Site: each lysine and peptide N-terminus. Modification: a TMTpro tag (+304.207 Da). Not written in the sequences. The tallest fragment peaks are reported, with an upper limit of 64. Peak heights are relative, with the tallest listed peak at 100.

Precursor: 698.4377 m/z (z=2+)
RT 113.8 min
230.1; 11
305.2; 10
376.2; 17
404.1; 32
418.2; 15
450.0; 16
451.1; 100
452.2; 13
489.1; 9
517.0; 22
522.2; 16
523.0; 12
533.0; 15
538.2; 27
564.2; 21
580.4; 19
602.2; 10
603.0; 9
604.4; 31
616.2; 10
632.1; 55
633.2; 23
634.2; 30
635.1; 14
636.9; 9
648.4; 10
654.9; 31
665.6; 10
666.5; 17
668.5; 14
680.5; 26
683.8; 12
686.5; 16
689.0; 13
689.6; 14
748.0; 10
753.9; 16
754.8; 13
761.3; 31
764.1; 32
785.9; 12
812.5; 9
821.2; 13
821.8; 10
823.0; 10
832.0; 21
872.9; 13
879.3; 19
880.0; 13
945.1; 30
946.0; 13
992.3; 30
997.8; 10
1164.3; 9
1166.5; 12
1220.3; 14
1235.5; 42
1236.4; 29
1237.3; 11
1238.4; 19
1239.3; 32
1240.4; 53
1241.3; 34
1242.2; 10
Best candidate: VIDEALK
How sure: secure
Modifications: only the fixed ones
Chemical formula: C51[13C]14H112N10[15N]4O18
Bonds covered: 6 of 6
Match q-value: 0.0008
Neutral mass: 1394.861 Da
Order taken from the database: none
Labelled peaks:
a(1)	376.2
b(1)	404.1
y(1)	451.1
y(1) 13C	452.2
a(2)	489.1
b(2)	517.0
y(2)	564.2
a(3)	604.4
b(3)	632.1
b(3) 13C	633.2
b(4)	761.3
y(4)	764.1
y(5)	879.3
y(6)	992.3

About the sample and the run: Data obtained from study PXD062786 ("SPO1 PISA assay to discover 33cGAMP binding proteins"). Organism of origin: Bacillus phage SPO1. The sample: material: phage-infected cell lysate; extract: soluble protein after heat treatment (PISA); multiplexed conditions: buffer control, 3′3′-cGAMP 200 µM, 3′3′-cGG 200 µM; heat gradient 48–58 °C. The sample was digested using trypsin. The measurements used Orbitrap Eclipse as the mass spectrometer and CID for fragmentation. Expect fragment mass errors of up to 0.5 m/z.